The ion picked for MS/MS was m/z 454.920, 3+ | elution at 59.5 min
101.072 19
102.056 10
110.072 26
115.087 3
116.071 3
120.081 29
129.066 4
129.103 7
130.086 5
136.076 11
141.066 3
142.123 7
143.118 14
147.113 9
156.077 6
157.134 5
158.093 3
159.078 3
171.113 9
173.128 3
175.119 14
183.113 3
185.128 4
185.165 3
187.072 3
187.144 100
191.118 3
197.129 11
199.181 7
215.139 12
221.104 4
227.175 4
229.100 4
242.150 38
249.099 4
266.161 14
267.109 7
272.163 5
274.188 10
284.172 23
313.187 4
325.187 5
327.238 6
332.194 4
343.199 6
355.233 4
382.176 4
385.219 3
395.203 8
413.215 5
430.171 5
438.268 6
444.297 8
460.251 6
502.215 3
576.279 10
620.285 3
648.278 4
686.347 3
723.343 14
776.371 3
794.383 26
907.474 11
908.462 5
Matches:
1. TLGALIAFYEHK (confidence 0.99)
Elemental formula: C65H99N15O17 | Theoretical neutral mass: 1361.7343 Da | Share of listed intensity explained: 80% | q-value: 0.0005 | Neutral mass: 1361.738 Da
Peak identities:
| m/z | ion |
|---|---|
| 147.113 | y1 |
| 284.172 | y2 |
| 413.215 | y3 |
| 576.279 | y4 |
| 723.343 | y5 |
| 794.383 | y6 |
| 907.474 | y7 |
| 215.139 | b2 |
| 272.163 | b3 |
| 343.199 | b4 |
| 129.103 | y1-H2O |
| 130.086 | y1-NH3 |
| 266.161 | y2-H2O |
| 395.203 | y3-H2O |
| 776.371 | y6-H2O |
| 197.129 | b2-H2O |
| 325.187 | b4-H2O |
| 438.268 | b5-H2O |
| 187.144 | a2 |
| 101.072 | int GA-CO |
| 129.066 | int GA |
| 143.118 | int LG-CO |
| 157.134 | int AL-CO |
| 171.113 | int LG |
| 185.128 | int AL |
| 199.181 | int LI-CO |
| 227.175 | int LI |
| 242.150 | int LGA |
| 249.099 | int EH-H2O |
| 267.109 | int EH |
| 355.233 | int LGAL |
| 382.176 | int AFY |
| 430.171 | int YEH |
| 102.056 | immonium E |
| 110.072 | immonium H |
| 120.081 | immonium F |
| 136.076 | immonium Y |

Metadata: enzyme=trypsin. The data were collected using HCD fragmentation.